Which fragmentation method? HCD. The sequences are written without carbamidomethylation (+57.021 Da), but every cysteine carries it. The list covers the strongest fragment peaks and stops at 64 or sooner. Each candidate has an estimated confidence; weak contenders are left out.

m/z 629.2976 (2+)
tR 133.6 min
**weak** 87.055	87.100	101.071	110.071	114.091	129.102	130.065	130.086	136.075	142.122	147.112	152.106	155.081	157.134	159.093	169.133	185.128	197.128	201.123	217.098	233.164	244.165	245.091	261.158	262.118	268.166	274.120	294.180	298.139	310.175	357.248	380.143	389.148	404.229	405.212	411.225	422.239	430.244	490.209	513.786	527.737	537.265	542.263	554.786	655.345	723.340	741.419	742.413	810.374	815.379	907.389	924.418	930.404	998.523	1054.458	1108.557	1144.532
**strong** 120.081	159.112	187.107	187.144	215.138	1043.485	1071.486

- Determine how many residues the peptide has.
  Number of residues: 10.

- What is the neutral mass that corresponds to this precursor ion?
  Computed: 1256.581 Da. Method: (m/z − 1.00728) × 2.

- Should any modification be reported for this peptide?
  No, there is none to report.

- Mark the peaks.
  147.112 y1, 294.180 y2, 422.239 y3, 537.265 y4, 723.340 y5, 810.374 y6, 924.418 y7, 1071.486 y8, 187.107 b2, 129.102 y1-18, 130.086 y1-17, 404.229 y3-18, 405.212 y3-17, 907.389 y7-17, 1054.458 y8-17, 527.737 y8-17^2, 159.112 a2, 262.118 internal FN, 274.120 internal SW, 87.055 imm. N, 101.071 imm. Q, 120.081 imm. F, 159.093 imm. W

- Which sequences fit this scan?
  SVFNSWDQFK - firm
Likely interfering peptide: ITLDCIMTYK, 2+, precursor 629.31. Ions: 215.138 b2, 310.175 y2, 411.225 y3, 542.263 y4, 655.345 y5, 815.379 y6, 930.404 y7, 1043.485 y8, 1144.532 y9